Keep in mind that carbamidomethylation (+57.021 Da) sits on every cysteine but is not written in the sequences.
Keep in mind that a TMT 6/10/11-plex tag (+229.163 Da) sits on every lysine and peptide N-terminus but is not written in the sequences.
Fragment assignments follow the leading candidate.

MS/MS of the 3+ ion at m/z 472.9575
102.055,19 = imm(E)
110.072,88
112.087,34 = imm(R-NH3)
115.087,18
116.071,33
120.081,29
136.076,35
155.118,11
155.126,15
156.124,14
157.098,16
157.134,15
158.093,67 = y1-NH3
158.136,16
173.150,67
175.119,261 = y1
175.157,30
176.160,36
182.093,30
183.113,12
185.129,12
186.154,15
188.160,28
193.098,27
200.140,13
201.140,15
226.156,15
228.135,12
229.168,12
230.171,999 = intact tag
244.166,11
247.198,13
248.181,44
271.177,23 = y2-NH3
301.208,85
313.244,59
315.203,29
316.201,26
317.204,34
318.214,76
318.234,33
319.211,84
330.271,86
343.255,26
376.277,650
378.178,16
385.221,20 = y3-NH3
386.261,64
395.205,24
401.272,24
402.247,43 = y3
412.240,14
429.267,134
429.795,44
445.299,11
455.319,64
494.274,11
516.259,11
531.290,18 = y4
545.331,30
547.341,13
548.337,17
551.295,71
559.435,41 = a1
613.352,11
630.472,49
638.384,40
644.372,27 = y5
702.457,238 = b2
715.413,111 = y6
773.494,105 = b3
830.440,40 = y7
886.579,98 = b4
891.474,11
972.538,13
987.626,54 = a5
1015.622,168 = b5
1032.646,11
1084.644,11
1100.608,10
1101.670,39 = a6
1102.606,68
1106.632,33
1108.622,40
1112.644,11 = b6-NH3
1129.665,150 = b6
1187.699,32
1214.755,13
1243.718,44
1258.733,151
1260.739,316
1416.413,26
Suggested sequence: KDALENLR (secure)
Theoretical neutral mass: 1415.8502 Da | Cleavages seen: 7 of 7 | Protein match: B-cell lymphoma/leukemia 10 (BCL10, O95999) | Protein positions: 18-25 | Taxon: Homo sapiens | Order taken from the database: none

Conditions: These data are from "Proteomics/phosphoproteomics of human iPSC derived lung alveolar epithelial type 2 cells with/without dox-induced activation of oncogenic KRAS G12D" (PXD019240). Sampled organism(s): Homo sapiens. Digestion was done with trypsin. The instrument used was Q Exactive HF-X. Processing: isotope clusters collapsed and converted to charge 1; other peaks left as measured.